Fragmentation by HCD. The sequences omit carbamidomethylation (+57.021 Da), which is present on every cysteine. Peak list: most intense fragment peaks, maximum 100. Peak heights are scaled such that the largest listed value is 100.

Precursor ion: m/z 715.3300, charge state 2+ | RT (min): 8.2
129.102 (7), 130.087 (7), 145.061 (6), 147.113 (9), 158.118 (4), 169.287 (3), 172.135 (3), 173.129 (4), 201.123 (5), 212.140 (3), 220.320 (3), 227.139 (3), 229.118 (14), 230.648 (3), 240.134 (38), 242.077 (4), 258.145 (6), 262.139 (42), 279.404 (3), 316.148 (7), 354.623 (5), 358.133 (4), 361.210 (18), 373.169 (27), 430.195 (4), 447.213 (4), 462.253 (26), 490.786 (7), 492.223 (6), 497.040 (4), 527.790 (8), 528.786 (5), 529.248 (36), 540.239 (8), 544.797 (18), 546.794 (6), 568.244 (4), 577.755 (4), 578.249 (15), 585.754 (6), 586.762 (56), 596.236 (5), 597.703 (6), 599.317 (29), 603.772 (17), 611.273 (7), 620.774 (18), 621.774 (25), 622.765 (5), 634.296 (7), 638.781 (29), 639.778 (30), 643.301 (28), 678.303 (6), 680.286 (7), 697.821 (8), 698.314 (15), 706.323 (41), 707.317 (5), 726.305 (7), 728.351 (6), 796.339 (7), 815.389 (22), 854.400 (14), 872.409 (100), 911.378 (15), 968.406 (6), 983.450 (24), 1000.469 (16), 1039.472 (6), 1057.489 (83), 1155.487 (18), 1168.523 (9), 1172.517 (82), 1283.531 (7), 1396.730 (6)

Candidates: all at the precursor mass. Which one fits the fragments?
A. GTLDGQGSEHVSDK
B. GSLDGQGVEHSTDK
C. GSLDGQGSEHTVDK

Candidate C. Matches (b and y ions) = 4 for A, 16 for B and 20 for C.

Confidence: near certain
Labelled peaks: y1-H2O at 129.102 | y1-NH3 at 130.087 | b2 at 145.061 | y1 at 147.113 | int(SL-CO) at 173.129 | int(SL) at 201.123 | int(LD) at 229.118 | b3-H2O at 240.134 | b3 at 258.145 | y2 at 262.139 | int(SLD) at 316.148 | int(DGQG) at 358.133 | y3 at 361.210 | b4 at 373.169 | b5 at 430.195 | y4 at 462.253 | y9-NH3^2 at 492.223 | y10^2 at 529.248 | b6-H2O at 540.239 | y11-H2O^2 at 577.755 | y11-NH3^2 at 578.249 | y11^2 at 586.762 | y5 at 599.317 | y12-H2O^2 at 634.296 | y12^2 at 643.301 | y13-NH3^2 at 678.303 | precursor-H2O^2 at 706.323 | y6 at 728.351 | y7 at 815.389 | y8-H2O at 854.400 | y8 at 872.409 | b10 at 968.406 | y9-NH3 at 983.450 | y9 at 1000.469 | y10-H2O at 1039.472 | y10 at 1057.489 | y11-NH3 at 1155.487 | b12 at 1168.523 | y11 at 1172.517